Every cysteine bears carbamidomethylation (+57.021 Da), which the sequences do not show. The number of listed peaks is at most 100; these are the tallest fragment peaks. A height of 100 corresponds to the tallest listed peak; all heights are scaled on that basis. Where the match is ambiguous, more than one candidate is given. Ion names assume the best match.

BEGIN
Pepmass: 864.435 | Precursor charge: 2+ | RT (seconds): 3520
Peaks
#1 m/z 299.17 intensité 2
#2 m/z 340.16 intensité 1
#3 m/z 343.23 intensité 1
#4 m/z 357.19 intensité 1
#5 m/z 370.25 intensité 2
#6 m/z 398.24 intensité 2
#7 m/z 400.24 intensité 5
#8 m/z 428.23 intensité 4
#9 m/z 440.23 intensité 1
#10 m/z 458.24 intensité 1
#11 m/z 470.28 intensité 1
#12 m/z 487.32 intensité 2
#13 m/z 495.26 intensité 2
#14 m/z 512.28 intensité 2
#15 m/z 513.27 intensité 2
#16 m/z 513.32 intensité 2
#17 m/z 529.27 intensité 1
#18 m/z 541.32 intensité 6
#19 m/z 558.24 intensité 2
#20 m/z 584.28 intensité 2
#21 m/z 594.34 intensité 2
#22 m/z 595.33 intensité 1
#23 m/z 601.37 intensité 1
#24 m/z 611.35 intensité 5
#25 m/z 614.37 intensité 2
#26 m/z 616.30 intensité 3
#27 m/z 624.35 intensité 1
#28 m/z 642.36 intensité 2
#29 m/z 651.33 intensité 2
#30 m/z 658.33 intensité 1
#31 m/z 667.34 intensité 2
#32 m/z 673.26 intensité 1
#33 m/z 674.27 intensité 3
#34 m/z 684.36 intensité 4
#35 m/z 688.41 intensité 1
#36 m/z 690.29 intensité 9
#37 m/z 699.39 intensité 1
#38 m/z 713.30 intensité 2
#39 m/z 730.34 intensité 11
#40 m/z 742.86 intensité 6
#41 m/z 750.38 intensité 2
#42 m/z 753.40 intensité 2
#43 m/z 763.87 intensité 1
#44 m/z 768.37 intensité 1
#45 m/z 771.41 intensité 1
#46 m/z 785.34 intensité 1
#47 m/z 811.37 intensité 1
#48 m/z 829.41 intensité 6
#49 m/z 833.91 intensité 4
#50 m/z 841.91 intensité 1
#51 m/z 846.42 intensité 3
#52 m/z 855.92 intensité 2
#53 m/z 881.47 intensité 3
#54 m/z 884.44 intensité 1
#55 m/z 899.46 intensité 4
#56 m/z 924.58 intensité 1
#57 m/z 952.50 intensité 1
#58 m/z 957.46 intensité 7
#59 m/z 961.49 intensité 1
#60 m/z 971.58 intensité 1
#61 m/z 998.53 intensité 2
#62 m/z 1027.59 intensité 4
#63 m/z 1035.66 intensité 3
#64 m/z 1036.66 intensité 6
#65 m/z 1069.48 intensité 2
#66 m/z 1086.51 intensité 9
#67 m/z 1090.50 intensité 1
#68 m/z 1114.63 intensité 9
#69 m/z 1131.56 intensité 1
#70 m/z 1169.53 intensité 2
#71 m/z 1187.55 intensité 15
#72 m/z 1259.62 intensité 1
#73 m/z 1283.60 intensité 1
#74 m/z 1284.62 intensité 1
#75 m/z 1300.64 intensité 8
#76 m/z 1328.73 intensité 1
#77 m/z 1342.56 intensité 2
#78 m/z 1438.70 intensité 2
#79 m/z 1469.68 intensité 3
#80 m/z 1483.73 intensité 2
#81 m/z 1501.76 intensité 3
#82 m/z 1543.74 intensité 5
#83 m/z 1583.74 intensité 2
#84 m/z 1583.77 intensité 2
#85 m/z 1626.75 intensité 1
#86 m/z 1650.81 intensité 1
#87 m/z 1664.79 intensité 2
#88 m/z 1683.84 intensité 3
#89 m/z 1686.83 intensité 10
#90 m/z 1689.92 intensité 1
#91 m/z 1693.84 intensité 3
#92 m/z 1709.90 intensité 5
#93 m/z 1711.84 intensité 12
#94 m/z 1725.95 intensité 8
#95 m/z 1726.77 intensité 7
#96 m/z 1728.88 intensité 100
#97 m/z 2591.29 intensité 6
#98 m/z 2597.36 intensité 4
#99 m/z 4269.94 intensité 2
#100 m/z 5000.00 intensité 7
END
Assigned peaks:
y5 616.30
y6 730.34
y7 829.41
y8 957.46
y9 1086.51
y10 1187.55
y11 1300.64
y13 1543.74
b4 428.23
b5 541.32
b6 642.36
b7 771.41
b8 899.46
b9 998.53
y6-NH3 713.30
y9-NH3 1069.48
y10-H2O 1169.53
y11-NH3 1283.60
y12-NH3 1469.68
y13-NH3 2+ 763.87
b6-H2O 624.35
b7-H2O 753.40
b8-H2O 881.47
a4 400.24
a5 513.32
a6 614.37
precursor-NH3 2+ 855.92
int. GWLT 458.24
int. LGWL 470.28
Best match: ALGWLTEQVNNEEPK (0.99)
Mods: none
Chemical formula: C76H118N20O26
Calculated mass: 1726.8526 Da
Cleavages seen: 8 of 14
Order not fixed by the main ion series: A1-L2, G3-W4, N11-K15

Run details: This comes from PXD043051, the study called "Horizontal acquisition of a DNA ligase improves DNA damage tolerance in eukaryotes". Source organism: Adineta vaga. Conditions of this sample: material: whole animal soluble protein extract. Digestion of the proteins employed trypsin. The measurements were made on timsTOF Pro.